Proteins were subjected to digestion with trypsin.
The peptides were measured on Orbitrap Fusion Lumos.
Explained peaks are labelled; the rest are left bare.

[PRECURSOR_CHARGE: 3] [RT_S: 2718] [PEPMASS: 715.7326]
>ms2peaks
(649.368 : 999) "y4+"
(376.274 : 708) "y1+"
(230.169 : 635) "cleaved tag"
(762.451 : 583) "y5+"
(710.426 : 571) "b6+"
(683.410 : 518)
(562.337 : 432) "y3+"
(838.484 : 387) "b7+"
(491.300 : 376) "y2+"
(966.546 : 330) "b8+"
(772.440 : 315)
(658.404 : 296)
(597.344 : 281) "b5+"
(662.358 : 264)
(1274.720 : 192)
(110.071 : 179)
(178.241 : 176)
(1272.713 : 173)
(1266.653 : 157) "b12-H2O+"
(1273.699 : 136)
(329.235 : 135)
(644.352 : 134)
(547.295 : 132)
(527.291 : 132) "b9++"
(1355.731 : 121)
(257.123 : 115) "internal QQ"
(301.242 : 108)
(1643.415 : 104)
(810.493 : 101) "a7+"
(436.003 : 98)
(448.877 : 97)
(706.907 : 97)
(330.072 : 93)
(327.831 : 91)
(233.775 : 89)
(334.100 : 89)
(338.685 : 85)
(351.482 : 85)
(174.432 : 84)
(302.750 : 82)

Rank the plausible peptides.
RQLQALQQSGSSVLSADK[+229.1629] [confident]

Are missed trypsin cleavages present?
missed=1; after R1.

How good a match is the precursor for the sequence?
The theoretical m/z is 715.7324, which gives an error of +0.3 ppm.

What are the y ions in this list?
y1, y2, y3, y4 and y5.

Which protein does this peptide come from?
Angiotensin-converting enzyme 2 (ACE2, Q56H28), residues 95 to 112; number of other genes with the same peptide: 1.